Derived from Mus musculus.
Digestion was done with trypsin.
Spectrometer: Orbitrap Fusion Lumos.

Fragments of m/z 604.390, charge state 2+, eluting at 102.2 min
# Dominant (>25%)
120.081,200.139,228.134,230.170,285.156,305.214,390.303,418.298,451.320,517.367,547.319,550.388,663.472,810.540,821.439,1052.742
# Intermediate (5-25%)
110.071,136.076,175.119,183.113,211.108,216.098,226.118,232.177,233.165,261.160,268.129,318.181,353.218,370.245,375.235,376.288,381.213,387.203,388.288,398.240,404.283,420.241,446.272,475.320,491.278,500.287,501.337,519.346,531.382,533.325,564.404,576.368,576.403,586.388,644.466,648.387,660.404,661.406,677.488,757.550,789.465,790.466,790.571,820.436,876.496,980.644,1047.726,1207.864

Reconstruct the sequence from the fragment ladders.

For the precursor at m/z 604.390 in charge state 2+, the neutral mass is 1206.765 Da.

y ladder (C-terminus first), start = water + proton (19.018):
y1 451.320: +432.302 = K(+304.21)
y2 550.388: +99.068 = V
y3 663.472: +113.084 = L/I
y4 810.540: +147.068 = F
y6 980.644: +170.104 = maybe A + V, or G + L/I; order not shown
Whole peptide (MH+) minus the last y ion: 227.13 = maybe A + R, or L/I + N, or Q + V; order not shown

We read the b series from the N-terminus, starting from a proton (1.007):
b2 228.134: +227.127 = maybe A + R, or L/I + N, or Q + V; order not shown
b3 285.156: +57.022 = G
b4 398.240: +113.084 = L/I

That gives {227.127}GLFLVK(tmtpro); these steps do not settle the rest. L stands for leucine or isoleucine, which have the same mass.

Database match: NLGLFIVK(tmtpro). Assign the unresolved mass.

227.127: NL, 227.127 by calculation
Total: 1206.766 Da calculated, 1206.765 Da from the precursor.

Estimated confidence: 99%
Peak labels:
| m/z | ion |
|---|---|
| 120.081 | imm. F |
| 200.139 | a2 |
| 211.108 | b2-NH3 |
| 228.134 | b2 |
| 233.165 | int LF-CO |
| 261.160 | int LF |
| 268.129 | b3-NH3 |
| 285.156 | b3 |
| 305.214 | intact tag |
| 318.181 | int GLF |
| 370.245 | a4 |
| 381.213 | b4-NH3 |
| 398.240 | b4 |
| 451.320 | y1 |
| 550.388 | y2 |
| 663.472 | y3 |
| 810.540 | y4 |
| 980.644 | y6 |